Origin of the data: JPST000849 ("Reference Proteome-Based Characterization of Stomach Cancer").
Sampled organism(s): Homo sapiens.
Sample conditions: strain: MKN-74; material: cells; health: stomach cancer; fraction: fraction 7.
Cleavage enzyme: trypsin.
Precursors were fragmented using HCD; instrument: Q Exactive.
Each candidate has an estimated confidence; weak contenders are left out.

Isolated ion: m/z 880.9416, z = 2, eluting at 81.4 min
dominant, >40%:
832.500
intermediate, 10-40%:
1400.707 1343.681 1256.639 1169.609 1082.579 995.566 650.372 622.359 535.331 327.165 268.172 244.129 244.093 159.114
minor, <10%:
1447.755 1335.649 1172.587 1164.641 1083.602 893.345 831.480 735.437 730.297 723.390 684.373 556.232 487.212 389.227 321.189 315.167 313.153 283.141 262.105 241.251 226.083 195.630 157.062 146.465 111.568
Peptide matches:
  SSSVGSSSSYPISPAVSR[Label:13C(6)], very strong, 99%
PTMs: a heavy SILAC label on R18
Monoisotopic mass: 1759.8684 Da
Bond coverage: 12 of 17
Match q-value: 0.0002
Source protein: Plectin (PLEC, Q15149)
Organism: Homo sapiens
Order taken from the database: P14-V16, S17-R18
Annotation: 157.062 (b2-18), 244.093 (b3-18), 244.129 (internal-SVG), 262.105 (b3), 268.172 (y2), 487.212 (b6-18), 535.331 (y5), 622.359 (y6), 735.437 (y7), 832.500 (y8), 995.566 (y9), 1082.579 (y10), 1169.609 (y11), 1256.639 (y12), 1343.681 (y13), 1400.707 (y14)